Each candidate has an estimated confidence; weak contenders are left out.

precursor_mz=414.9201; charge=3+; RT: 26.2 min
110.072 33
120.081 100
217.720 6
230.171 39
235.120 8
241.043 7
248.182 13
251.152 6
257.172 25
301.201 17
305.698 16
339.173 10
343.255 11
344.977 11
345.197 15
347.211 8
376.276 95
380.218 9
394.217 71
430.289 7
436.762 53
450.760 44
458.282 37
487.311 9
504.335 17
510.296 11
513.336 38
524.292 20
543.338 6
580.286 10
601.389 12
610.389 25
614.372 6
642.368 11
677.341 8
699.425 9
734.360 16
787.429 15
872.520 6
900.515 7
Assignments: y1 376.276 | y2 504.335 | y3 601.389 | y3^2+ 301.201 | b1 345.197 | b2 458.282 | b4 642.368 | y2-NH3 487.311 | a2 430.289 | a4 614.372 | intact tag 230.171
Suggested sequence: [TMT6plex]-DLPSPQK[TMT6plex] [confident]
Modified residues: a TMT 6/10/11-plex tag on the N-terminus and a TMT 6/10/11-plex tag on K7
Elemental formula: C50[13C]8H97N11[15N]2O16
Mass error: -0.0 ppm
Explained intensity: 31%
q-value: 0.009
Neutral mass: 1241.738 Da
Order not shown by the fragments: P3-S4

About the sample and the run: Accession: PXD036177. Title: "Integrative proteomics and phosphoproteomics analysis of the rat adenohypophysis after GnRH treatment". Material from Rattus norvegicus was analysed. Digestion enzyme: trypsin. Instrument used: Q Exactive HF. Fragmentation used: HCD.